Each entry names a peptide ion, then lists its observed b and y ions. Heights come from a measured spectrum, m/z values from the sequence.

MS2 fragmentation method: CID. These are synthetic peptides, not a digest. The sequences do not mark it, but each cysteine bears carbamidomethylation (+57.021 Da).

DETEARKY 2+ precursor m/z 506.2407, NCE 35
830.4003 / 0.22 b7
767.4046 / 0.56 y6
702.3053 / 0.15 b6
666.3569 / 0.31 y5
546.2042 / 0.02 b5
537.3143 / 0.39 y4
475.1671 / 0.44 b4
466.2773 / 0.24 y3
448.7273 / 0.81 y7 2+
415.7038 / 0.26 b7 2+
384.2060 / 1.00 y6 2+
346.1245 / 0.13 b3
310.1761 / 0.11 y2
269.1608 / 0.05 y4 2+
245.0768 / 0.35 b2
182.0812 / 0.29 y1

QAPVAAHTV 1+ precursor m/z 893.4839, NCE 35
776.4050 / 0.78 b8
765.4254 / 0.02 y8
694.3882 / 1.00 y7
675.3573 / 0.53 b7
597.3355 / 0.01 y6
538.2984 / 0.10 b6
498.2671 / 0.37 y5
467.2613 / 0.02 b5
427.2299 / 0.14 y4
396.2242 / 0.01 b4
356.1928 / 0.32 y3
297.1557 / 0.01 b3

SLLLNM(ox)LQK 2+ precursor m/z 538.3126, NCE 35
929.5125 / 0.32 b8
875.5019 / 0.61 y7
801.4539 / 0.07 b7
762.4178 / 0.71 y6
688.3698 / 0.04 b6
649.3338 / 0.90 y5
541.3344 / 0.01 b5
494.7966 / 0.03 y8 2+
438.2546 / 1.00 y7 2+
427.2915 / 0.22 b4
388.2554 / 0.07 y3
381.7126 / 0.02 y6 2+
325.1705 / 0.01 y5 2+
314.2074 / 0.44 b3
275.1714 / 0.06 y2
201.1234 / 0.31 b2

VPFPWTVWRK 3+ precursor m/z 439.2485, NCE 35
972.5414 / 0.01 y7
875.4886 / 0.01 y6
827.4450 / 0.01 b7
728.3766 / 0.01 b6
689.4093 / 0.01 y5
627.3289 / 0.01 b5
608.8349 / 1.00 y9 2+
588.3616 / 0.01 y4
585.3163 / 0.01 b9 2+
560.3085 / 0.41 y8 2+
489.2932 / 0.04 y3
486.7743 / 0.09 y7 2+
441.2496 / 0.01 b4
345.2083 / 0.01 y5 2+
344.1969 / 0.01 b3
303.2139 / 0.01 y2
294.6844 / 0.01 y4 2+
245.1503 / 0.02 y3 2+
197.1284 / 0.03 b2
152.1106 / 0.01 y2 2+
147.1128 / 0.01 y1

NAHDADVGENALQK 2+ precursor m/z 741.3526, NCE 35
1335.5924 / 0.04 b13
1296.6179 / 0.01 y12
1207.5338 / 0.07 b12
1159.5590 / 0.24 y11
1094.4497 / 0.04 b11
1044.5320 / 0.18 y10
1023.4126 / 0.03 b10
973.4949 / 0.14 y9
909.3697 / 0.05 b9
858.4680 / 0.21 y8
780.3271 / 0.02 b8
759.3995 / 0.26 y7
723.3057 / 0.41 b7
702.3781 / 0.03 y6
684.3311 / 0.06 y13 2+
668.2998 / 0.01 b13 2+
648.8126 / 1.00 y12 2+
624.2372 / 0.14 b6
573.3355 / 0.06 y5
547.7285 / 0.04 b11 2+
512.2100 / 0.01 b10 2+
509.2103 / 0.05 b5
459.2926 / 0.03 y4
438.1732 / 0.06 b4
388.2554 / 0.02 y3
380.2034 / 0.01 y7 2+
323.1462 / 0.03 b3
275.1714 / 0.02 y2

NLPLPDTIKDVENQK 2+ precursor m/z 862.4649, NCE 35
1609.8795 / 0.01 y14
1577.8170 / 0.01 b14
1496.7955 / 0.10 y13
1449.7584 / 0.02 b13
1399.7427 / 0.02 y12
1335.7155 / 0.03 b12
1286.6587 / 0.29 y11
1206.6729 / 0.02 b11
1189.6060 / 0.01 y10
1107.6045 / 0.05 b10
1074.5790 / 0.05 y9
992.5775 / 0.01 b9
973.5313 / 0.02 y8
864.4825 / 0.01 b8
805.4434 / 0.04 y14 2+
789.4121 / 0.01 b14 2+
751.3985 / 0.01 b7
748.9014 / 1.00 y13 2+
732.3522 / 0.05 y6
725.3828 / 0.01 b13 2+
700.3750 / 0.02 y12 2+
668.3614 / 0.01 b12 2+
650.3508 / 0.01 b6
643.8329 / 0.35 y11 2+
617.3253 / 0.08 y5
595.3066 / 0.01 y10 2+
554.3058 / 0.01 b10 2+
537.7931 / 0.01 y9 2+
535.3239 / 0.01 b5
518.2569 / 0.02 y4
496.7924 / 0.01 b9 2+
487.2693 / 0.01 y8 2+
438.2711 / 0.01 b4
430.7273 / 0.01 y7 2+
389.2143 / 0.04 y3
325.1870 / 0.05 b3
275.1714 / 0.01 y2

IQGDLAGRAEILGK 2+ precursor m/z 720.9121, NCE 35
1327.7328 / 0.01 y13
1294.7114 / 0.35 b13
1237.6899 / 1.00 b12
1199.6743 / 0.73 y12
1142.6528 / 0.09 y11
1124.6058 / 0.79 b11
1027.6259 / 0.46 y10
1011.5218 / 0.78 b10
914.5418 / 0.39 y9
882.4792 / 0.11 b9
843.5047 / 0.41 y8
811.4421 / 0.13 b8
786.4832 / 0.07 y7
664.3701 / 0.76 y13 2+
655.3409 / 0.15 b7
630.3821 / 0.11 y6
619.3486 / 0.05 b12 2+
600.3408 / 0.44 y12 2+
598.3195 / 0.20 b6
562.8066 / 0.14 b11 2+
559.3450 / 0.08 y5
527.2824 / 0.08 b5
514.3166 / 0.34 y10 2+
506.2645 / 0.20 b10 2+
430.3024 / 0.30 y4
422.2560 / 0.04 y8 2+
414.1983 / 0.19 b4
406.2247 / 0.03 b8 2+
317.2183 / 0.36 y3
299.1714 / 0.05 b3
242.1499 / 0.12 b2
204.1343 / 0.06 y2

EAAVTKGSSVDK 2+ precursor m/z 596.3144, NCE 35
1062.5790 / 0.03 y11
1045.5160 / 0.28 b11
991.5419 / 0.21 y10
930.4891 / 0.08 b10
920.5048 / 0.42 y9
831.4207 / 0.04 b9
821.4363 / 1.00 y8
744.3887 / 0.05 b8
720.3887 / 0.32 y7
657.3566 / 0.03 b7
592.2937 / 0.11 y6
535.2722 / 0.14 y5
531.7931 / 0.48 y11 2+
496.2746 / 0.93 y10 2+
472.2402 / 0.19 b5
465.7482 / 0.03 b10 2+
460.7560 / 0.13 y9 2+
448.2402 / 0.14 y4
416.2140 / 0.01 b9 2+
411.2218 / 0.11 y8 2+
372.6980 / 0.09 b8 2+
371.1925 / 0.11 b4
361.2082 / 0.04 y3
329.1819 / 0.04 b7 2+
296.6505 / 0.02 y6 2+
272.1241 / 0.39 b3
262.1397 / 0.26 y2
201.0870 / 0.10 b2

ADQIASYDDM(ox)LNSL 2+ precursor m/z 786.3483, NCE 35
1440.5947 / 0.02 b13
1385.6254 / 0.01 y12
1353.5627 / 0.21 b12
1257.5668 / 0.06 y11
1239.5198 / 0.20 b11
1144.4827 / 0.51 y10
1126.4358 / 0.22 b10
1073.4456 / 1.00 y9
986.4135 / 0.59 y8
979.4003 / 0.06 b9
864.3734 / 0.16 b8
823.3502 / 0.74 y7
749.3464 / 0.68 b7
708.3232 / 0.29 y6
593.2963 / 0.07 y5
586.2831 / 0.39 b6
499.2511 / 0.57 b5
446.2609 / 0.04 y4
428.2140 / 0.26 b4
333.1768 / 0.06 y3
315.1299 / 0.13 b3